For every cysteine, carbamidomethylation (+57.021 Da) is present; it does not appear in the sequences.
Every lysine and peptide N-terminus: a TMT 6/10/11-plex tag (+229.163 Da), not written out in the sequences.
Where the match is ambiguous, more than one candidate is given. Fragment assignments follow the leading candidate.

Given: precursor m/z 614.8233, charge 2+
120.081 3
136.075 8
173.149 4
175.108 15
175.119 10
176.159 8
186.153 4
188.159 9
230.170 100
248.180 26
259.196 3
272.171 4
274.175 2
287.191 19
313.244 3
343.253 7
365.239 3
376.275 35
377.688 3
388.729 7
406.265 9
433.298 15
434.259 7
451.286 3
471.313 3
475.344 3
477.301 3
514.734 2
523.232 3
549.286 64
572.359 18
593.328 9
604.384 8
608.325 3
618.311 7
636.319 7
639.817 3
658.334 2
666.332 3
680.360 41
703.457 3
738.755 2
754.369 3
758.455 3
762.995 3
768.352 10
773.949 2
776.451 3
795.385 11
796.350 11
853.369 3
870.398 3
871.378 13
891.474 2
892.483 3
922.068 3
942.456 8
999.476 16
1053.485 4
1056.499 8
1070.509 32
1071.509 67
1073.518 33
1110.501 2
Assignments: 120.08 [immonium F], 230.17 [intact tag], 259.20 [a1], 287.19 [b1], 376.28 [y1], 406.27 [a2], 433.30 [y2], 434.26 [b2], 549.29 [b3], 593.33 [y3], 608.33 [a4], 618.31 [b4-H2O], 636.32 [b4], 680.36 [y4], 768.35 [a5], 795.39 [y5], 796.35 [b5], 853.37 [b6], 942.46 [y6]
Putative IDs:
  GFDSCGK (confident)
Mods: only the fixed ones
Calculated monoisotopic mass: 1227.6324 Da
Mass error: -0.2 ppm
Source protein: Factor VII-activating protease (HABP2, Q14520)
Observed mass: 1227.632 Da
Termini: one end was not made by the enzyme
Stretches of unproven order: none

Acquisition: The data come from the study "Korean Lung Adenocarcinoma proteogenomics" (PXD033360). Derived from Homo sapiens. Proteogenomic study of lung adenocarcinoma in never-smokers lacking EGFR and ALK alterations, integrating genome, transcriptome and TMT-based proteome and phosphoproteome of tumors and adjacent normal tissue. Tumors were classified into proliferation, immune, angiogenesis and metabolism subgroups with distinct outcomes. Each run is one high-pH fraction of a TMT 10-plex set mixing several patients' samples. Recorded for this sample: material: lung tissue; clinical group: never-smoker lung adenocarcinoma without EGFR or ALK alteration; extract: tryptic peptides, high-pH reversed-phase fraction, global proteome; fraction: 20. Digestion enzyme: trypsin. Acquired on Q Exactive with HCD.